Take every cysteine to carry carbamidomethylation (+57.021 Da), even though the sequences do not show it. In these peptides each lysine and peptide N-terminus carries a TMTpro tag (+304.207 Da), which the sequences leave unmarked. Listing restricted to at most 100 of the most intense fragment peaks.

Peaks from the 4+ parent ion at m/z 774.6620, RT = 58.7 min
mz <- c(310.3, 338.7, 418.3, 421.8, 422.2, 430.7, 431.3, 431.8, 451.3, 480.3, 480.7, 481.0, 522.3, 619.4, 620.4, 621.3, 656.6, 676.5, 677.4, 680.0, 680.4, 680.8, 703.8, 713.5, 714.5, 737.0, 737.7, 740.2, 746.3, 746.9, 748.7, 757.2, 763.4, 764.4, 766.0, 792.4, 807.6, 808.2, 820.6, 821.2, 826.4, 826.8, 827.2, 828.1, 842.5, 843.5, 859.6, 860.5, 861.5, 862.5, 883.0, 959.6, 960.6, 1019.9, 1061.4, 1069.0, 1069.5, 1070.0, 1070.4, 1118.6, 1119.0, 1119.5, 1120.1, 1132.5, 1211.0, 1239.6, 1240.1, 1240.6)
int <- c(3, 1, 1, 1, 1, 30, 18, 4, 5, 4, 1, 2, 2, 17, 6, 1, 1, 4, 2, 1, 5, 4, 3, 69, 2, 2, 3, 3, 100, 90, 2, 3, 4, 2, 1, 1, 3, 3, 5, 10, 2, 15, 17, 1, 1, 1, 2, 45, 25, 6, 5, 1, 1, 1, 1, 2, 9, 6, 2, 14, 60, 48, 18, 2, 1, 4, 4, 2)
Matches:
1) ATYEEEHRVPYGTEAVVPSGPAK | 90%
Calculated monoisotopic mass: 3094.6221 Da | Precursor mass error: -1.0 ppm | Share of listed intensity explained: 56% | Backbone bonds with an ion: 7 of 22 | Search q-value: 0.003 | Protein match: Putative restriction endonuclease domain-containing protein (KY5_3333c, A0A291Q9G7) | Taxon: Streptomyces formicae | Stretches of unproven order: A1-V16
Fragment annotation:
y3²⁺: 310.3
y6²⁺: 430.7
y1: 451.3
y7²⁺: 480.3
y2: 522.3
y3: 619.4
y3 M+1: 620.4
y4: 676.5
y4 M+1: 677.4
b16³⁺: 713.5
b17³⁺: 746.3
y5: 763.4
y5 M+1: 764.4
b20³⁺: 826.8
y6: 860.5
y6 M+1: 861.5
b16²⁺: 1069.5
b17²⁺: 1119.0

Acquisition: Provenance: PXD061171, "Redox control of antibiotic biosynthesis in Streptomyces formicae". The sample was obtained from Streptomyces formicae. Recorded for this sample: material: whole-cell biomass; medium: SFM agar; time: 5 days growth. The digesting enzyme was trypsin. Data were collected with CID fragmentation on Orbitrap Eclipse. MS2 resolution: low (0.5 m/z tolerance).